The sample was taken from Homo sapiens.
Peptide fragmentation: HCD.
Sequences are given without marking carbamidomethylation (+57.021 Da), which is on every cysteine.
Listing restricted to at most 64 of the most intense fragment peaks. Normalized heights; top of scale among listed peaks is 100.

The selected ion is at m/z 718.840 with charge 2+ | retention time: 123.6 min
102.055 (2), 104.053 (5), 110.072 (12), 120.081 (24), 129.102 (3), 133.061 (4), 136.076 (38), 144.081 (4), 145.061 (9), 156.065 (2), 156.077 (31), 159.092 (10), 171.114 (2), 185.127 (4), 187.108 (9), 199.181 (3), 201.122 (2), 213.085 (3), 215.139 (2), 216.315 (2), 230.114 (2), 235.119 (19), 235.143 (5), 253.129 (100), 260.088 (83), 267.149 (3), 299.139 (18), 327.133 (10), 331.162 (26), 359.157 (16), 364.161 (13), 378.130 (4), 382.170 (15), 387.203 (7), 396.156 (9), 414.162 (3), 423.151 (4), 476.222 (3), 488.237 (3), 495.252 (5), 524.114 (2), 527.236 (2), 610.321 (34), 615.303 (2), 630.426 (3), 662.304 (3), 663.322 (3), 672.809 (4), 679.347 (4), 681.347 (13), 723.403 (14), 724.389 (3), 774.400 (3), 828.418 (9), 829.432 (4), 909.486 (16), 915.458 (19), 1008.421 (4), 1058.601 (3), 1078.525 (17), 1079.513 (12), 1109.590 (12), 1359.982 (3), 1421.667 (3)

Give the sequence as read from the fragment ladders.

The neutral mass is 1435.665 Da for the 2+ precursor at m/z 718.840.

The y-ion series, read from the C-terminus, with a start of 19.018 (water plus a proton):
y1 156.077: +137.059 = H
y2 253.129: +97.052 = P
y3 382.170: +129.041 = E
y4 495.252: +113.082 = L/I
y? 681.347: +186.095 = a mass that would fit W, or S + V
y? 828.418: +147.071 = F
y? 915.458: +87.040 = S
y? 1078.525: +163.067 = Y
Beyond the last y ion, up to the whole peptide (MH+): 358.15 = a gap that this step does not resolve

b series, read from the N-terminus, starting from a proton (1.007):
b2 145.061: +144.054 = a mass that would fit G + S
b3 260.088: +115.027 = D
b4 359.157: +99.069 = V

Partial sequence: [144.054 Da]DVYSF[186.095 Da]LEPH. Leu and Ile weigh the same, so both are written L.

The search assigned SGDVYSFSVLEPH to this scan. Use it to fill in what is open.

The gap of 144.054 is SG, calculated 144.053.
The gap of 186.095 is SV, calculated 186.100.
Peptide mass: 1435.662 Da (calculated).

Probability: 0.99
Interpreted peaks: 253.13 (y2), 260.09 (b3), 136.08 (immonium Y), 156.08 (y1), 331.16 (a4), 120.08 (immonium F), 235.12 (y2-H2O), 915.46 (y8), 1078.53 (y9), 359.16 (b4), 382.17 (y3), 364.16 (y3-H2O), 681.35 (y6), 110.07 (immonium H), 187.11 (SV internal), 828.42 (y7), 145.06 (b2), 495.25 (y4), 102.06 (immonium E)